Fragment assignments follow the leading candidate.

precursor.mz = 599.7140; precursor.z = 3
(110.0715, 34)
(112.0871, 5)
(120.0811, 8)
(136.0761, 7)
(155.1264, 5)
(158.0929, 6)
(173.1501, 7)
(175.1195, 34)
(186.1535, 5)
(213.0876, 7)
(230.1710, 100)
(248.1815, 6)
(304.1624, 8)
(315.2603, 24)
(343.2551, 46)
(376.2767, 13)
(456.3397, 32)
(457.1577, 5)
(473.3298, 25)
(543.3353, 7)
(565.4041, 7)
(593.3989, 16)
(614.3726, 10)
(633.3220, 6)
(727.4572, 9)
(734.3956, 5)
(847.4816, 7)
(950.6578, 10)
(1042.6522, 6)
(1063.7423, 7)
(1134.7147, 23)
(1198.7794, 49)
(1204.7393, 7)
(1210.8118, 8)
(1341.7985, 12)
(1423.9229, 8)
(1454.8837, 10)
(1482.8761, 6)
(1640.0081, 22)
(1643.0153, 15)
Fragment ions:
- y1 +R, 175.1195
- y6, 734.3956
- y7 +L, 847.4816
- y8 +K[+229.1629], 1204.7393
- y9 +H, 1341.7985
- y10 +I, 1454.8837
- b1 +[+229.1629]-I, 343.2551
- b2 +I, 456.3397
- b3 +H, 593.3989
- b4 +K[+229.1629], 950.6578
- b5 +L, 1063.7423
- b6 +F, 1210.8118
- b8 +VN, 1423.9229
- y1-NH3, 158.0929
- a1, 315.2603
- a3, 565.4041
- Imm-H, 110.0715
- Imm-R-NH3, 112.0871
- Imm-F, 120.0811
- intact tag, 230.1710
Interpretation: [+229.1629]-IIHK[+229.1629]LFVNAQR, 99%
Formula: C78[13C]8H143N21[15N]2O18
Matched intensity: 62%
Bonds covered: 8 of 10
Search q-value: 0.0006
Precursor neutral mass: 1796.120 Da
Stretches of unproven order: V7-N8, A9-Q10

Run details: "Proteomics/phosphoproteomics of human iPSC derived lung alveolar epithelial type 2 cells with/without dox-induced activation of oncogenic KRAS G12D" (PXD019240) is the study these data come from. The specimen is from Homo sapiens. The sample: strain: iPSC line with NKX2-1 GFP and SFTPC tdTomato reporters; material: iPSC-derived alveolar epithelial type 2 cells; genotype: doxycycline-inducible KRAS G12D in AAVS1; extract: whole proteome; tmt mix: doxycycline vs vehicle. Digestion enzyme: trypsin. Data acquired on Q Exactive HF-X. The software merged each recognised isotope cluster into one peak at charge 1.